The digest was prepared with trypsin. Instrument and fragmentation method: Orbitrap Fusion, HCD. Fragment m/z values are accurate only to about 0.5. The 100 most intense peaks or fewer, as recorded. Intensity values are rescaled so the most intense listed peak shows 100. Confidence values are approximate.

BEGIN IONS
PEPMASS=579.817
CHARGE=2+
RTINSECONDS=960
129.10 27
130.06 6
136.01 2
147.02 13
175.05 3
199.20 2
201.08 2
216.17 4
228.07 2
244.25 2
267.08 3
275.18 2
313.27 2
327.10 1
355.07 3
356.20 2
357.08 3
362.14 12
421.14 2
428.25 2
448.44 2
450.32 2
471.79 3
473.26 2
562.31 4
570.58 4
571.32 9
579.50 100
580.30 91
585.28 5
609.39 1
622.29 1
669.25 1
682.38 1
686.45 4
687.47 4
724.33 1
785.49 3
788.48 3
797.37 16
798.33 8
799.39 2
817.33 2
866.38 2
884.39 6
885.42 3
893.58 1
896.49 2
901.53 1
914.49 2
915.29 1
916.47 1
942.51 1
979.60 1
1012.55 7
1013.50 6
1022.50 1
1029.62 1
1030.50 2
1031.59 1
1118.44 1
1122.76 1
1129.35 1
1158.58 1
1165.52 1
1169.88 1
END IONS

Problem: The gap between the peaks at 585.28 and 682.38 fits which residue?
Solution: The gap comes to 97.10. The residue that fits is proline (P), residue mass 97.05.

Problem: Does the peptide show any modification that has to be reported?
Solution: Modifications to report: none.

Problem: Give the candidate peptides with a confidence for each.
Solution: WRELPDSKK
Estimated confidence: 99%

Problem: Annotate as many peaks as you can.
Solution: 129.10 y1-H2O, 797.37 b6, 147.02 y1, 362.14 y3, 1012.55 b8, 1013.50 b8 iso1, 884.39 b7, 585.28 b4, 570.58 parent-H2O²⁺, 687.47 y6, 885.42 b7 iso1, 275.18 y2, 866.38 b7-H2O, 669.25 y6-H2O, 682.38 b5

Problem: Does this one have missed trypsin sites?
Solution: 2 found, after R2 and K8.

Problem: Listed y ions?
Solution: y1, y2, y3 and y6.

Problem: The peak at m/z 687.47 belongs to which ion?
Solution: Ion y6 is the peak at m/z 687.47: the last 6 residues (LPDSKK), charge 1+.